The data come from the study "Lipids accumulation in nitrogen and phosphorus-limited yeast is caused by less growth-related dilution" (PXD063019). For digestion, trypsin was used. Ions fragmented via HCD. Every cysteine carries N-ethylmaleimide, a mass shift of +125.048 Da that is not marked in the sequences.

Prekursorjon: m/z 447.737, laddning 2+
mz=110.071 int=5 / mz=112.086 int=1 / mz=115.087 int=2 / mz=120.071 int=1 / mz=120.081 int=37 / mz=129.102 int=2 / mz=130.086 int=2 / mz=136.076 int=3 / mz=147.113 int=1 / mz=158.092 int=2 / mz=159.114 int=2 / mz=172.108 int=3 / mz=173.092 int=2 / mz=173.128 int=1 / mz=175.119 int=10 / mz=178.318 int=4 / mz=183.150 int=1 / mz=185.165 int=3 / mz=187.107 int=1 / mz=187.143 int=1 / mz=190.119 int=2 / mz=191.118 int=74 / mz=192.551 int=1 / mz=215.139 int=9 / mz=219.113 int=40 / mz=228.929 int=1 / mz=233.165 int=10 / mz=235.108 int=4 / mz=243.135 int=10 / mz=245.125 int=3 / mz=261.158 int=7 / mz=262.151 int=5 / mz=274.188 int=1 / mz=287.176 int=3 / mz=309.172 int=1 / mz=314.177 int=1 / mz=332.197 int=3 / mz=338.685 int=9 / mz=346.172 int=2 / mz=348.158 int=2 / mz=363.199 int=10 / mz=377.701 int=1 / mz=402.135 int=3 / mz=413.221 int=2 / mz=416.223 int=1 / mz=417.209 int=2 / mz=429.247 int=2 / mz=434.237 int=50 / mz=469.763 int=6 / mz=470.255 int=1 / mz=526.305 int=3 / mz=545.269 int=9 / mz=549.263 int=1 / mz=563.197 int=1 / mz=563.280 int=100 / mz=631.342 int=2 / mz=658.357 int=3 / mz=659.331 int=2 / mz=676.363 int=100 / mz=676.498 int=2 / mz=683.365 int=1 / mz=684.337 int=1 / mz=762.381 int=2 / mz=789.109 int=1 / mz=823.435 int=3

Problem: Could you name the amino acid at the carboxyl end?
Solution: Arginine, written R.

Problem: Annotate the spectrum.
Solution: 175.119 y1, 262.151 y2, 363.199 y3, 434.237 y4, 563.280 y5, 676.363 y6, 338.685 y6 2+, 823.435 y7, 219.113 b2, 332.197 b3, 158.092 y1-NH3, 245.125 y2-NH3, 346.172 y3-NH3, 416.223 y4-H2O, 417.209 y4-NH3, 545.269 y5-H2O, 658.357 y6-H2O, 659.331 y6-NH3, 191.118 a2, 173.092 internal-AT, 215.139 internal-IE-CO, 233.165 internal-FI-CO, 243.135 internal-IE, 261.158 internal-FI, 112.086 imm. R-NH3, 120.081 imm. F

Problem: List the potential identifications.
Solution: AFIEATSR (near certain, 99%)

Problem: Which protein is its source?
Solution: Sec39 domain-containing protein (Rt10032_c01g0165, A0A511K735, Rhodotorula toruloides), residues 830 to 837 (shared; other genes: 3).

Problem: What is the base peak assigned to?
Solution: The signal at m/z 676.363 is annotated y6: the last 6 residues (IEATSR), charge 1+.

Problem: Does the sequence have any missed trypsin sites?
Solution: Missed sites: 0.